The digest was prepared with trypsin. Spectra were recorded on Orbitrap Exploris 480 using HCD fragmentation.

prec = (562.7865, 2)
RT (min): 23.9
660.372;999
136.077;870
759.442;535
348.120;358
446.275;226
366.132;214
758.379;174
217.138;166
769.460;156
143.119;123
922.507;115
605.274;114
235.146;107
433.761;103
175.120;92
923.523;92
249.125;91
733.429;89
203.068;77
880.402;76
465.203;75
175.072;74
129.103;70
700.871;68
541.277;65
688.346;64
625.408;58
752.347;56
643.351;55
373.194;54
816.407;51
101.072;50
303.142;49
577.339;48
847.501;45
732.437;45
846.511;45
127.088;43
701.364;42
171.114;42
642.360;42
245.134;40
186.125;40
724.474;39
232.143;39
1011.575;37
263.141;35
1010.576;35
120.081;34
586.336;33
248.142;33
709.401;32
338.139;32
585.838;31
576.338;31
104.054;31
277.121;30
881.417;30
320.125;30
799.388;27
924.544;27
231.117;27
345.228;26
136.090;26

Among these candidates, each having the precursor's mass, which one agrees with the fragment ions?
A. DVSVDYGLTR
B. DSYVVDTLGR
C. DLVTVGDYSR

Candidate B.

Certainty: 99%
Peak assignments:
m/z 136.077: imm Y
m/z 143.119: int LG-CO
m/z 171.114: int LG
m/z 175.072: a2
m/z 175.120: y1
m/z 203.068: b2
m/z 232.143: y2
m/z 235.146: int YV-CO
m/z 263.141: int YV
m/z 338.139: a3
m/z 345.228: y3
m/z 348.120: b3-H2O
m/z 366.132: b3
m/z 446.275: y4
m/z 465.203: b4
m/z 642.360: y6-H2O
m/z 643.351: y6-NH3
m/z 660.372: y6
m/z 759.442: y7
m/z 922.507: y8
Likely co-fragmented peptide: MIQFPM[Oxidation]ADR [z=2] - b2 245.134, b3 373.194, y5 605.274, y6 752.347, y7 880.402